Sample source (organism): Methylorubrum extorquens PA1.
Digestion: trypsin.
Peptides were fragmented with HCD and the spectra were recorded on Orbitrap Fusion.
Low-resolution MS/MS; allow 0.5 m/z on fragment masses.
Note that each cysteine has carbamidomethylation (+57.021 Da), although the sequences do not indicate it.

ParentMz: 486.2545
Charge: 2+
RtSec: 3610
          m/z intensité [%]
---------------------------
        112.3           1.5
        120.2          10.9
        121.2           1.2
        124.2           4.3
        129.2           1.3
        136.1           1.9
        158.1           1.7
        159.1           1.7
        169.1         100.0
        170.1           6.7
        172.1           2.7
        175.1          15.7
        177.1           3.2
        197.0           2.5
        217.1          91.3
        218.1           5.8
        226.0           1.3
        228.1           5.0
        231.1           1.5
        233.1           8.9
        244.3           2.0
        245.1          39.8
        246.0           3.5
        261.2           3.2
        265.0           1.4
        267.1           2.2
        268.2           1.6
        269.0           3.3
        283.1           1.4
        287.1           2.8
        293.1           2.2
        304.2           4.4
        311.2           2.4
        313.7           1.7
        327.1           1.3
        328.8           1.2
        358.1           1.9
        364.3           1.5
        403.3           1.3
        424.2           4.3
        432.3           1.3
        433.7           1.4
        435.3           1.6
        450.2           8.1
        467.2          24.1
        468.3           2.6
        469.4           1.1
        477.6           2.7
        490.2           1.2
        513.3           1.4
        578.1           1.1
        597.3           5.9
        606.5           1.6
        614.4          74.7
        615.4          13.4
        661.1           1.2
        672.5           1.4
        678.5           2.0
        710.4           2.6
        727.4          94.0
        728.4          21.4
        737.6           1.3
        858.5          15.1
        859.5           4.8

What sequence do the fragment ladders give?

The precursor's neutral mass is 970.494 Da, given m/z 486.2545 and charge 2+.

y series (read from the C-terminus; start 19.018, water plus a proton):
y1 175.1: +156.1 = R
y2 304.2: +129.1 = E
y3 467.2: +163.0 = Y
y4 614.4: +147.2 = F
y5 727.4: +113.0 = L/I
y6 858.5: +131.1 = M
Mass difference, last y ion to MH+: 113.0 = L/I

The peptide matched here is LMIFYER; its mass is calculated as 970.495 Da. The mass differences alone cannot distinguish L from I.

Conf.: very high, 99%
What each peak is: imm F at 120.2; y(1) at 175.1; a(2) at 217.1; b(2)-NH3 at 228.1; b(2) at 245.1; y(2)-NH3 at 287.1; y(2) at 304.2; y(3)-NH3 at 450.2; y(3) at 467.2; y(3) 13C at 468.3; y(4)-NH3 at 597.3; y(4) at 614.4; y(4) 13C at 615.4; y(5)-NH3 at 710.4; y(5) at 727.4; y(5) 13C at 728.4; y(6) at 858.5; y(6) 13C at 859.5